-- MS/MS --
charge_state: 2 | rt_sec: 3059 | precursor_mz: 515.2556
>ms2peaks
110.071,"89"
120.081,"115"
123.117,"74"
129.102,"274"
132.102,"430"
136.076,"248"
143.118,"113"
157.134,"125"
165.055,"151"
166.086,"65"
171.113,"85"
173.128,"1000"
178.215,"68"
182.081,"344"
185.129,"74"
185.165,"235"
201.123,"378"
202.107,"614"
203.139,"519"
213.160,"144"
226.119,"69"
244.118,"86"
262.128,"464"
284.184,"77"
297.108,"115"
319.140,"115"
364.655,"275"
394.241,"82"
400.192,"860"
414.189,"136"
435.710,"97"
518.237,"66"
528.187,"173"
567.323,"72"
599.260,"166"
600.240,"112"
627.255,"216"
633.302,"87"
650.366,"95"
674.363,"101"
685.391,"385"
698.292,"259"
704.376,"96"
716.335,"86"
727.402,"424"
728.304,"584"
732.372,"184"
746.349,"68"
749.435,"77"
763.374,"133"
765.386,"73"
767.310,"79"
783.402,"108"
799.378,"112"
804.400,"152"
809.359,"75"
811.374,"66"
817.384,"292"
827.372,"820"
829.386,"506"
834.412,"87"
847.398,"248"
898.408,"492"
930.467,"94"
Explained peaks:
- y1+, 132.102
- y2+, 203.139
- y5+, 567.323
- y7+, 829.386
- b2+, 201.123
- b5+, 600.240
- b6+, 728.304
- b6++, 364.655
- b7+, 827.372
- b7++, 414.189
- b8+, 898.408
- y2-H2O+, 185.129
- y7-CH4SO+, 765.386
- y7-H2O+, 811.374
- b7-CH4SO+, 763.374
- b7-H2O+, 809.359
- b8-CH4SO+, 834.412
- a2+, 173.128
- a7+, 799.378
- internal M[Oxidation]DHQ, 528.187
- H immonium, 110.071
Best hit: SIM[Oxidation]DHQVAL 99%
Mods: oxidation on M3
Cleavages seen: 6 of 8
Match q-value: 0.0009
Neutral mass: 1028.497 Da
Order not shown by the fragments: S1-I2, M3-D4
Probable second peptide in the scan: VLAEVAQHY/2 at m/z 515.27, with y1+ 182.081, b2+ 213.160, y2+ 319.140, y4+ 518.237, y6+ 746.349, y7+ 817.384, y8+ 930.467

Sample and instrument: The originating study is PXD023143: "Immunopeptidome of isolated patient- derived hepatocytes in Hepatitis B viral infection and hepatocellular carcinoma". The sample was prepared from Homo sapiens. Recorded for this sample: extract: HLA-I bound peptides (immunoprecipitation). The peptides were measured without protease digestion. MS/MS on Orbitrap Fusion Lumos, fragmentation by HCD.